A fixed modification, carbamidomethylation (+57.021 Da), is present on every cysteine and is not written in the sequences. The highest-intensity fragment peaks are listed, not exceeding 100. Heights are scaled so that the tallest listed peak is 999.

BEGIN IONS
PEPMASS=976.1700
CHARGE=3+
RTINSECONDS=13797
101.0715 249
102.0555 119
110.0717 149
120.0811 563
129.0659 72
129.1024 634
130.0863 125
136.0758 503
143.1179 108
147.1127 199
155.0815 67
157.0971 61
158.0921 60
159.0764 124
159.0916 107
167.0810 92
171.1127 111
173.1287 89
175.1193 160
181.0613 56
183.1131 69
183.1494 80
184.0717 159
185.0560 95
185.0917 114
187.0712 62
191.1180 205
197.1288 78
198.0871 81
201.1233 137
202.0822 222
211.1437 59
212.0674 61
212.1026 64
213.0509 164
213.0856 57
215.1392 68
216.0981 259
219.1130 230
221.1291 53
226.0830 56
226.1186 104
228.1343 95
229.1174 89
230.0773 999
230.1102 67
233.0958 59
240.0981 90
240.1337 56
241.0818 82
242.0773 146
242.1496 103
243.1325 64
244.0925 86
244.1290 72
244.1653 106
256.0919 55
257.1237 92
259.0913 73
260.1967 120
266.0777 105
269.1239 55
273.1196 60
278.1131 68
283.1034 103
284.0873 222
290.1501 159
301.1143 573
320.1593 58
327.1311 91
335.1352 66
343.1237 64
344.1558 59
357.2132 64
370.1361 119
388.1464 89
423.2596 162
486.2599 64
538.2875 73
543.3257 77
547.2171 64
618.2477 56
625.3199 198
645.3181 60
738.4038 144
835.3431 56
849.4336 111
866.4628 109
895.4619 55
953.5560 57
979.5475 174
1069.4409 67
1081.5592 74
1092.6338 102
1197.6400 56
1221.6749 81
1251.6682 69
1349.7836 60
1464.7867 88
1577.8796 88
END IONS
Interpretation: NDASQQTNYGVAVLDKEIIQLSDYLK isolated at M+1
Match confidence: 90%
Lower-ranked matches: none in contention
Formula: C128H205N33O45 | Calculated mass: 2924.4767 Da | Neutral mass: 2925.488 Da (M+1 peak) | Order taken from the database: N1-D2, Q5-V13, D15-K16
Ion assignments: 101.0715 imm(Q) | 102.0555 imm(E) | 129.1024 y1-H2O | 130.0863 y1-NH3 | 136.0758 imm(Y) | 147.1127 y1 | 202.0822 a2 | 212.0674 b2-H2O | 213.0509 b2-NH3 | 228.1343 int. GVA | 230.0773 b2 | 260.1967 y2 | 273.1196 a3 | 283.1034 b3-H2O | 284.0873 b3-NH3 | 301.1143 b3 | 320.1593 int. YGV | 335.1352 int. NYG | 344.1558 int. SQQ | 357.2132 int. LDK | 370.1361 b4-H2O | 388.1464 b4 | 423.2596 y3 | 486.2599 int. LDKE | 538.2875 y4 | 625.3199 y5 | 738.4038 y6 | 849.4336 y7-NH3 | 866.4628 y7 | 979.5475 y8 | 1092.6338 y9 | 1221.6749 y10 | 1464.7867 y12 | 1577.8796 y13

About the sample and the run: The specimen is from Homo sapiens. Experimental condition: material: peripheral blood mononuclear cells; treatment: untreated control; extract: nuclear proteins; method: Q Exactive LC-MS/MS. Peptides were generated by digestion with trypsin. Fragmentation type: HCD.